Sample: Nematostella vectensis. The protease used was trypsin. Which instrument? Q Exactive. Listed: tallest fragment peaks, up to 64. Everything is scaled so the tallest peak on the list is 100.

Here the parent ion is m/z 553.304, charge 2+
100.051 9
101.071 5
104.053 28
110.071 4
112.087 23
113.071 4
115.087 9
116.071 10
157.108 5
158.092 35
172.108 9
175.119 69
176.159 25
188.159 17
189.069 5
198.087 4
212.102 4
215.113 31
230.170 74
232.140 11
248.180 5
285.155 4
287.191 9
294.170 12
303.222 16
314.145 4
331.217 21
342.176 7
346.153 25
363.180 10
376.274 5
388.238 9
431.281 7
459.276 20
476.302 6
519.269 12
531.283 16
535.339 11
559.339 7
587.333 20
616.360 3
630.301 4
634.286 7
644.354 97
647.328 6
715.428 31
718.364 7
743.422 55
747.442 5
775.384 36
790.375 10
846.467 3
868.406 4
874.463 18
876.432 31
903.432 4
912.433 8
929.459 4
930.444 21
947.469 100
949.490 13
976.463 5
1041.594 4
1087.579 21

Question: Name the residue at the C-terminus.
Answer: Arginine (R)

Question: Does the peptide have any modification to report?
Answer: Yes, as follows: a TMT 6/10/11-plex tag on the N-terminus.

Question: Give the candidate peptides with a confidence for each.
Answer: [TMT6plex]-TGAQGVMGR, 99%

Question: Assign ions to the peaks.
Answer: 101.07 is immonium Q; 104.05 is immonium M; 112.09 is immonium R-NH3; 157.11 is y1-H2O+; 158.09 is y1-NH3+; 175.12 is y1+; 189.07 is MG internal; 215.11 is y2-NH3+; 230.17 is intact tag; 232.14 is y2+; 285.16 is QGV internal; 303.22 is a1+; 314.15 is GAQG internal; 331.22 is b1+; 346.15 is y3-NH3+; 363.18 is y3+; 388.24 is b2+; 431.28 is a3+; 459.28 is b3+; 519.27 is y5+; 559.34 is a4+; 587.33 is b4+; 616.36 is a5+; 630.30 is y6-NH3+; 644.35 is b5+; 647.33 is y6+; 715.43 is a6+; 718.36 is y7+; 743.42 is b6+; 775.38 is y8+; 846.47 is a7+; 874.46 is b7+

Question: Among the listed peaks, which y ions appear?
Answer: y1, y2, y3, y5, y6, y7 and y8.

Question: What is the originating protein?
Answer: Uncharacterized protein (NEMVEDRAFT_v1g60560, A7RHL0), residues 139 to 147.

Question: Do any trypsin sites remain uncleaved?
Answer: No.

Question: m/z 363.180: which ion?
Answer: The ion observed at m/z 363.180 is y3+. It represents the last 3 residues (MGR), charge 1+.